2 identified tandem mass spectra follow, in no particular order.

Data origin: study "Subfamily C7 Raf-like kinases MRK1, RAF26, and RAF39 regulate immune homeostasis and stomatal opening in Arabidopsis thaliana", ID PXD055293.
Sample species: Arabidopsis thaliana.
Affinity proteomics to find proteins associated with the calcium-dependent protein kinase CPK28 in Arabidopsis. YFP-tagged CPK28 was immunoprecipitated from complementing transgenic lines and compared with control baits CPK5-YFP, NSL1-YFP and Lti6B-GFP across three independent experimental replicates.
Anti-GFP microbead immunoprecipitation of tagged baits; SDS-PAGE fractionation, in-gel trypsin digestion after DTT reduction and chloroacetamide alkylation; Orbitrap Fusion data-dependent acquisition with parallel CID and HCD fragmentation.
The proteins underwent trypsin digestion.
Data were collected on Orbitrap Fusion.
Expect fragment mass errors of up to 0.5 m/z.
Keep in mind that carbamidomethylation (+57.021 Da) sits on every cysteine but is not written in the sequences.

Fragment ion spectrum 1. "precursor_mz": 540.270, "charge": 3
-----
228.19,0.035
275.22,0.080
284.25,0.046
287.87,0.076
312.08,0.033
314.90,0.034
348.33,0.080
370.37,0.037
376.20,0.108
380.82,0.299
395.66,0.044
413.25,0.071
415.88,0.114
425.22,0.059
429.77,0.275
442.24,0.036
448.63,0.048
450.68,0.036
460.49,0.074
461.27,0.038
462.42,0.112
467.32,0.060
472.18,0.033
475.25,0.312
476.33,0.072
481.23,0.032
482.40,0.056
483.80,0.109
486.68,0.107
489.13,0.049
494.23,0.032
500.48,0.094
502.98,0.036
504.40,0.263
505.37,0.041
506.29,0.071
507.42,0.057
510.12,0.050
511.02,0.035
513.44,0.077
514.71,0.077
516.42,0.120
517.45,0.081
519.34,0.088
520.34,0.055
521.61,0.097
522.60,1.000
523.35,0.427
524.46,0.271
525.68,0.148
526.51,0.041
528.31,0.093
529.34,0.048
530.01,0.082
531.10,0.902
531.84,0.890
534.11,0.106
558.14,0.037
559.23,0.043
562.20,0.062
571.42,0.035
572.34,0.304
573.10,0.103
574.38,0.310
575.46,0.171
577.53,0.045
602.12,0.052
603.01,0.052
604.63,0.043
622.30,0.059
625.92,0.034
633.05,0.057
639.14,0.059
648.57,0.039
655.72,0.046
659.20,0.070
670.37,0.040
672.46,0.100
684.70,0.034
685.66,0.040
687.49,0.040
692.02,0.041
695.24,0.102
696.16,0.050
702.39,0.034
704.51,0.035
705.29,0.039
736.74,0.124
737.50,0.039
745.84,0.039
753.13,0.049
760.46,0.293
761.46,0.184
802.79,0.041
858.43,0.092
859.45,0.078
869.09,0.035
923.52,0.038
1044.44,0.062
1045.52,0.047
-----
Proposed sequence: GPEEQPGYWVVTGAK as its M+1 isotope
Estimated confidence: 99%
Theoretical neutral mass: 1616.7835 Da | Intensity explained: 37%
Peak labels:
* 275.22 = y3
* 376.20 = y4
* 380.82 = y7^2
* 429.77 = b8^2
* 462.42 = y8^2
* 475.25 = y5
* 476.33 = y5 M+1
* 522.60 = b9^2
* 534.11 = precursor-H2O^3
* 572.34 = b10^2
* 574.38 = y6
* 672.46 = b12^2
* 695.24 = b7
* 696.16 = b7 M+1
* 736.74 = b14^2
* 760.46 = y7
* 761.46 = y7 M+1
* 858.43 = b8
* 923.52 = y8
* 1044.44 = b9
* 1045.52 = b9 M+1

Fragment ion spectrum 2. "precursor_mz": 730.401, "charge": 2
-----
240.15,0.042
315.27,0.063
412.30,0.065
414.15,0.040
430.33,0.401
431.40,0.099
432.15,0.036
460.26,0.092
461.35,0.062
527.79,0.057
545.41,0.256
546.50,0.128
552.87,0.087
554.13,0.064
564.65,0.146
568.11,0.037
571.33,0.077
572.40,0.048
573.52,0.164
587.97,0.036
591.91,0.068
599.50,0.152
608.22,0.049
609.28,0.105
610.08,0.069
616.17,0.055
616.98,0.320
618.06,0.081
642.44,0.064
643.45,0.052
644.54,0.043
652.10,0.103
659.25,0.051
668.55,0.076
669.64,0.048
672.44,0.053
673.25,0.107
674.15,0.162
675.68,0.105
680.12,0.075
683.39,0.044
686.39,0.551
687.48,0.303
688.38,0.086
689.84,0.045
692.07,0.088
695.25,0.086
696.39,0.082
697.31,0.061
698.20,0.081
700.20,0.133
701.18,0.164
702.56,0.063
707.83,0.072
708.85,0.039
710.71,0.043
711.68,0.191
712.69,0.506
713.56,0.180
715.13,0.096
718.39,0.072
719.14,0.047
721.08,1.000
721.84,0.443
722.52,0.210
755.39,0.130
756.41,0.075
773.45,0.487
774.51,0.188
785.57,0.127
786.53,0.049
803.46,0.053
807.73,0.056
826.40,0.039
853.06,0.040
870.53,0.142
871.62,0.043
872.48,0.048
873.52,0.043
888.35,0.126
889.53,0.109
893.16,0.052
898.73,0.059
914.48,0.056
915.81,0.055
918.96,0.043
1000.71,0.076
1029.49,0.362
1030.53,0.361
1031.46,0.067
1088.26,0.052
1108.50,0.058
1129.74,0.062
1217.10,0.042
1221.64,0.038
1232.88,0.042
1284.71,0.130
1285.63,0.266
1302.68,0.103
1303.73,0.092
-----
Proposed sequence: LISKEDVEDVRR as its M+1 isotope
Estimated confidence: 99%
Theoretical neutral mass: 1457.7838 Da | Intensity explained: 41%
Peak labels:
* 412.30 = y3-H2O
* 430.33 = y3
* 431.40 = y3 M+1
* 545.41 = y4
* 571.33 = b5
* 573.52 = y9^2
* 616.98 = y10^2
* 686.39 = b6
* 687.48 = b6 M+1
* 721.08 = precursor-H2O^2
* 755.39 = y6-H2O
* 773.45 = y6
* 774.51 = y6 M+1
* 785.57 = b7
* 786.53 = b7 M+1
* 870.53 = y7-H2O
* 871.62 = y7-H2O M+1
* 888.35 = y7
* 914.48 = b8
* 1029.49 = b9
* 1284.71 = b11